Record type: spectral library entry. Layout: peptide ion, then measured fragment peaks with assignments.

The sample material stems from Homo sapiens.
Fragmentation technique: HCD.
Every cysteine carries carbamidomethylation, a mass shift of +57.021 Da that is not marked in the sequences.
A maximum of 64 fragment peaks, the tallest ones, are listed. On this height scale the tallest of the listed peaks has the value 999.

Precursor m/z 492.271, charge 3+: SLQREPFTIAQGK
101.071	114	imm(Q)
110.072	118	?
115.087	26	?
120.081	274	imm(F)
128.107	35	?
129.102	479	y1-H2O
130.087	118	y1-NH3
131.118	37	?
136.076	92	?
147.113	147	y1
157.134	67	?
173.129	999	a2
175.119	106	?
183.150	43	?
186.124	95	y2-H2O
187.144	187	internal TI-CO
200.104	34	internal AQ
201.123	187	b2
204.135	326	y2
215.139	76	internal TI
217.135	104	?
233.165	32	?
248.160	36	?
249.124	26	internal FT
274.187	86	?
275.175	75	?
293.669	26	?
314.182	97	y3-H2O
315.165	138	y3-NH3
332.193	116	y3
358.212	40	?
386.209	36	?
403.231	448	y4
414.207	31	internal QRE
415.727	101	?
455.262	38	?
461.691	101	?
485.280	71	b4
511.262	90	internal QREP
516.314	183	y5
528.294	72	?
573.817	31	y10(2+)
586.327	100	a5
614.324	245	b5
617.361	334	y6
620.330	30	?
620.830	41	?
628.841	112	y11-H2O(2+)
629.336	134	y11-NH3(2+)
637.847	185	y11(2+)
658.326	41	?
690.402	33	?
698.428	35	?
702.378	35	?
711.378	31	b6
764.430	26	y7
769.459	29	?
830.450	97	a7
835.365	37	?
844.454	28	y8-NH3
858.446	81	b7
872.454	40	?
941.472	32	?
943.498	76	?
Probability correct: 99%